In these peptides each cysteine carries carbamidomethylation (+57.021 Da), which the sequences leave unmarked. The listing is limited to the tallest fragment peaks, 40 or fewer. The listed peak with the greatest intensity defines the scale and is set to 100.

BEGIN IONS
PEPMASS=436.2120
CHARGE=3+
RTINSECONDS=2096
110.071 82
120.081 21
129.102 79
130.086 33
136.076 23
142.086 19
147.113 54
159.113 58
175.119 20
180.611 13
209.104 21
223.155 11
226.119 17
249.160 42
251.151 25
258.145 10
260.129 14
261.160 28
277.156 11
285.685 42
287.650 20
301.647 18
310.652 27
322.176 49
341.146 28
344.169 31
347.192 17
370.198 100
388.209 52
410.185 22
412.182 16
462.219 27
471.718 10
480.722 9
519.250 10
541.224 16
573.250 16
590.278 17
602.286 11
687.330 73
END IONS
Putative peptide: HIHMTPQDAEK 99%
Formula: C55H87N17O18S | Share of listed intensity explained: 67% | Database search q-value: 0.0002 | Residues the ladder does not order: H1-I2, A9-E10
Fragment assignments: 110.071 = imm(H) | 129.102 = y1-H2O | 130.086 = y1-NH3 | 147.113 = y1 | 223.155 = a2 | 226.119 = internal-PQ | 251.151 = b2 | 258.145 = y2-H2O | 260.129 = b4^2 | 301.647 = b5-H2O^2 | 310.652 = b5^2 | 341.146 = internal-PQD | 344.169 = y6^2 | 347.192 = y3 | 370.198 = b3-H2O | 388.209 = b3 | 412.182 = internal-PQDA | 462.219 = y4 | 471.718 = b8-H2O^2 | 480.722 = b8^2 | 519.250 = b4 | 541.224 = internal-PQDAE | 573.250 = y5-NH3 | 590.278 = y5 | 602.286 = b5-H2O | 687.330 = y6

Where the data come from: Digestion enzyme: trypsin. Tandem mass spectra were obtained on Orbitrap Exploris 480 by means of HCD fragmentation.